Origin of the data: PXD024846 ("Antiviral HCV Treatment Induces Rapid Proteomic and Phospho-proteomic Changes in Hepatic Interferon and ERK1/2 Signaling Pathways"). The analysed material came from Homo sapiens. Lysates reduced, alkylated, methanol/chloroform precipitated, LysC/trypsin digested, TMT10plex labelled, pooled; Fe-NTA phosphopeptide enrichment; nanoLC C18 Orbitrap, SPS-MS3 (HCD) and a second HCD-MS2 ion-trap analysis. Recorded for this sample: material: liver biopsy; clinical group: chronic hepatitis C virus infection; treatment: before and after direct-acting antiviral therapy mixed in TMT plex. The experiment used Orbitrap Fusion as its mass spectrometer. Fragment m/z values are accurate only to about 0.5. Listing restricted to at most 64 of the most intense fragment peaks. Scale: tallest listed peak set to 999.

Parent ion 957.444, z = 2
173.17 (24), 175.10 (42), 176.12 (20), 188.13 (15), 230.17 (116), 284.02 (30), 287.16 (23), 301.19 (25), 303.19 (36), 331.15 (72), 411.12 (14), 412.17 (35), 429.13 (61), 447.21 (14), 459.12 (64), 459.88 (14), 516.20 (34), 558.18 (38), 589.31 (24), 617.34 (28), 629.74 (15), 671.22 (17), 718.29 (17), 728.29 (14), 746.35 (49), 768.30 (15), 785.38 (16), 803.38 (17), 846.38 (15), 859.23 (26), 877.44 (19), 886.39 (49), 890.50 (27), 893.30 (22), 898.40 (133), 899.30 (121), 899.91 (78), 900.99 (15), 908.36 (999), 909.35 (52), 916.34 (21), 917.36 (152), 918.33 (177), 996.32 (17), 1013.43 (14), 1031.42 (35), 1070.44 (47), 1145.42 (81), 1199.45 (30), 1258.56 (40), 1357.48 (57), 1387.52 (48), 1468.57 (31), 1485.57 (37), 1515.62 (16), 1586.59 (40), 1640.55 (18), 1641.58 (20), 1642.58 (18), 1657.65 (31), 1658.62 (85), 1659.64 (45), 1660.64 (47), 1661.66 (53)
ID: (tmt)-TQGTEGDLNLEQGS(ph)R 99%
Bonds covered: 12 of 14; Organism: Homo sapiens; Neutral mass: 1912.873 Da; Stretches of unproven order: G6-D7, G13-S14
Peak identities:
y1	175.10
y3-H3PO4	301.19
a1	303.19
b1	331.15
y4-H3PO4	429.13
b2	459.12
b3	516.20
y5-H3PO4	558.18
a4	589.31
b4	617.34
y6-H3PO4	671.22
b5	746.35
a7	890.50
y8-H3PO4	898.40
precursor-H3PO4^2	908.36
b7	918.33
b8	1031.42
y10-H3PO4	1070.44
b9	1145.42
y11-H3PO4	1199.45
b10	1258.56
y13-H3PO4	1357.48
b11	1387.52
y14-H3PO4	1485.57
b12	1515.62
b14-H3PO4	1641.58
b14-H3PO4 13C	1642.58